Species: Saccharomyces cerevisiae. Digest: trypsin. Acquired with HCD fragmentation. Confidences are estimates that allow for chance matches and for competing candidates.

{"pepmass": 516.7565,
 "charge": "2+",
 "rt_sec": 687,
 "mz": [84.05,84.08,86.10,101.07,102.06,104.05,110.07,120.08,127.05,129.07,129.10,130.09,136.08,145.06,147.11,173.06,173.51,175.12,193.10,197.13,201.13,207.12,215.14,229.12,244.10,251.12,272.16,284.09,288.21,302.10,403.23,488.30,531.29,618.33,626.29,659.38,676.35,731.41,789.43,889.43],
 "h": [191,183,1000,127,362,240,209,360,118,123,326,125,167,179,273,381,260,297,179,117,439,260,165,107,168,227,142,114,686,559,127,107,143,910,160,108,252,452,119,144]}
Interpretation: DGEISQDLR
P(correct): 0.99
Other candidates: nothing close
Modified residues: none; Formula: C41H69N13O18; Monoisotopic mass: 1031.4884 Da; Error: +9.8 ppm; Share of listed intensity explained: 59%; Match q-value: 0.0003; Protein match: Bifunctional purine biosynthesis protein ADE16 (ADE16, P54113); Residues: 162-170; Protein's organism: Saccharomyces cerevisiae
Annotation: 86.10 (imm(L/I)), 618.33 (y5), 288.21 (y2), 302.10 (b3), 731.41 (y6), 201.13 (int(IS)), 173.06 (b2), 102.06 (imm(E)), 175.12 (y1), 84.05 (imm(E-H2O)), 145.06 (a2), 244.10 (int(QD)), 531.29 (y4), 101.07 (imm(Q)), 403.23 (y3), 284.09 (b3-H2O), 229.12 (int(DL))